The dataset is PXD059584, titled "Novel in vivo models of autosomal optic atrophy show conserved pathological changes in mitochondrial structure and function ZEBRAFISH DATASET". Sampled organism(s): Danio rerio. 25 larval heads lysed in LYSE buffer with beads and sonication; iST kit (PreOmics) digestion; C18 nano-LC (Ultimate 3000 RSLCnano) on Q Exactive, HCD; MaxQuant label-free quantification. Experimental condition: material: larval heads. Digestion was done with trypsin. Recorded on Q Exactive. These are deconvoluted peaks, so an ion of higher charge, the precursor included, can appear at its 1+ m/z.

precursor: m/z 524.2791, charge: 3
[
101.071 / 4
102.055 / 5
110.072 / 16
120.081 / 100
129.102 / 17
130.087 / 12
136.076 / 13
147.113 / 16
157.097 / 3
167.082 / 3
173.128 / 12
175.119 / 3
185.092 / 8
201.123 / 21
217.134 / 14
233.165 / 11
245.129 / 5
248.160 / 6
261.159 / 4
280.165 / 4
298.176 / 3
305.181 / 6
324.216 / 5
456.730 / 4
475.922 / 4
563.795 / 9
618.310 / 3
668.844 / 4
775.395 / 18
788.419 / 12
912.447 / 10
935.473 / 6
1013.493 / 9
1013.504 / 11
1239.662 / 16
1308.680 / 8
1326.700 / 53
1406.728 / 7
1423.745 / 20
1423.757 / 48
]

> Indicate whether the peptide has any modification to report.
No, none to report.

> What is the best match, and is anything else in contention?
FPSLLTHNENLGTK
Est. probability: 0.99
Alternatives: none found

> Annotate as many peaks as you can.
mz,ion
102.055,E immonium
110.072,H immonium
120.081,F immonium
129.102,y1-H2O+
130.087,y1-NH3+
147.113,y1+
157.097,internal PS-CO
167.082,internal PS-H2O
185.092,internal PS
201.123,y4-NH3++
217.134,a2+
245.129,b2+
248.160,y2+
280.165,internal PSL-H2O
298.176,internal PSL
305.181,y3+
456.730,y8++
563.795,y10++
775.395,y7+
912.447,y8+
1013.504,y9+
1239.662,y11+
1308.680,y12-H2O+
1326.700,y12+
1423.757,y13+